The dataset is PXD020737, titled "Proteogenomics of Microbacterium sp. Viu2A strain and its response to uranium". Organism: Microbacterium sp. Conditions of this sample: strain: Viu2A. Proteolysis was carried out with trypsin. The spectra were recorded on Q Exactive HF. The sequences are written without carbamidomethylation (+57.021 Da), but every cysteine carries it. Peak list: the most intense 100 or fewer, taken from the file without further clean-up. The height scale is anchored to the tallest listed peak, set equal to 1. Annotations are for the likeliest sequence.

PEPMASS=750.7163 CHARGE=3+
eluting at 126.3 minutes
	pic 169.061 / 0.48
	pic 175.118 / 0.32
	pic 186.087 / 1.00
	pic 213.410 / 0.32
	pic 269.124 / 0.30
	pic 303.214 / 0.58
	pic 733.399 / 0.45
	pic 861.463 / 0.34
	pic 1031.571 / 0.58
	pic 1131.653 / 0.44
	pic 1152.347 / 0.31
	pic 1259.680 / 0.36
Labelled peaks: 169.061: b2-NH3, 175.118: y1, 186.087: b2, 269.124: b3-H2O, 303.214: y2, 733.399: y6, 861.463: y7, 1031.571: y9, 1259.680: y11
Sequence: GQTVEDITFEVAVQMLADKR
P(correct): 0.90
Other candidates: nothing close
Error: -4.0 ppm
Share of listed intensity explained: 81%
Backbone bonds with an ion: 7 of 19
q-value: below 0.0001
Neutral mass: 2249.127 Da
Order not shown by the fragments: G1-Q2, T3-F9, E10-V11, A12-V13, M15-D18